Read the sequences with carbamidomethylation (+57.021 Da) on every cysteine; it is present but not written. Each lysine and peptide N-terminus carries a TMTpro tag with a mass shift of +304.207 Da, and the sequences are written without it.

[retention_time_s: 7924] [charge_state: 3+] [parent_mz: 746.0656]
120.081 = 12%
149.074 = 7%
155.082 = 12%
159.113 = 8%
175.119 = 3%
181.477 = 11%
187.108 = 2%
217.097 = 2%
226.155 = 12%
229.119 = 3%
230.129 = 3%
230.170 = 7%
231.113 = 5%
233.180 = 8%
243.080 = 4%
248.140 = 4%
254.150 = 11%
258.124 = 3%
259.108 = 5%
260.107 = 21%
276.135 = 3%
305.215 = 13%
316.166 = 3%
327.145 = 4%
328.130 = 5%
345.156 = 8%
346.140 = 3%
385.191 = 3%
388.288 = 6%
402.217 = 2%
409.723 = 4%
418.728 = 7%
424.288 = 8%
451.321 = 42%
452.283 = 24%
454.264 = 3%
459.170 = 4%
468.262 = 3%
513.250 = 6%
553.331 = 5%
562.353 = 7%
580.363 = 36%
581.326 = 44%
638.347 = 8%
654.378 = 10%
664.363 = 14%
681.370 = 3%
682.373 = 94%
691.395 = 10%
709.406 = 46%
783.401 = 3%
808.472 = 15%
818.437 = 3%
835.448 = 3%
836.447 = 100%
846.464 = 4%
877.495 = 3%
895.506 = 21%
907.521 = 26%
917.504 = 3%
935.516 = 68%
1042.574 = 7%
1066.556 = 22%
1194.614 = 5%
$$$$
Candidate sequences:
1. FETPGVMQFSVEEK, 0.99
Mods: only the fixed ones
Chemical formula: C89[13C]14H160N18[15N]4O30S
Monoisotopic mass: 2235.1743 Da
Precursor error: +0.3 ppm
Share of listed intensity explained: 83%
Organism: Mus musculus
Observed mass: 2235.175 Da
Order not shown by the fragments: P4-G5
Fragment annotation: {"F immonium": 120.081, "int(PG)": 155.082, "int(SV-28)": 159.113, "int(SV)": 187.108, "int(VE)": 229.119, "int(QF-28)": 248.140, "int(PGV)": 254.150, "int(MQ)": 260.107, "int(QF)": 276.135, "intact tag": 305.215, "int(PGVM)": 385.191, "a1": 424.288, "y1": 451.321, "b1": 452.283, "int(PGVMQ)": 513.250, "a2": 553.331, "y2-18": 562.353, "y2": 580.363, "b2": 581.326, "a3": 654.378, "b3-18": 664.363, "b3": 682.373, "y3-18": 691.395, "y3": 709.406, "y4": 808.472, "b5-18": 818.437, "b5": 836.447, "y5-18": 877.495, "y5": 895.506, "a6": 907.521, "b6-18": 917.504, "b6": 935.516, "y6": 1042.574, "b7": 1066.556, "b8": 1194.614}

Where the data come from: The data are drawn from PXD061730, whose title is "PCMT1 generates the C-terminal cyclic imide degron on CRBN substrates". The study covers Homo sapiens and Mus musculus. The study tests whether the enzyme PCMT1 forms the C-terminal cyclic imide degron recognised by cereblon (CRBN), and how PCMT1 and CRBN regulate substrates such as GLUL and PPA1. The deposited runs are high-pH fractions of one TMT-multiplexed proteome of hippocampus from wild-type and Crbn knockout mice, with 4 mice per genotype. Digestion: trypsin. Acquisition: HCD on Orbitrap Eclipse.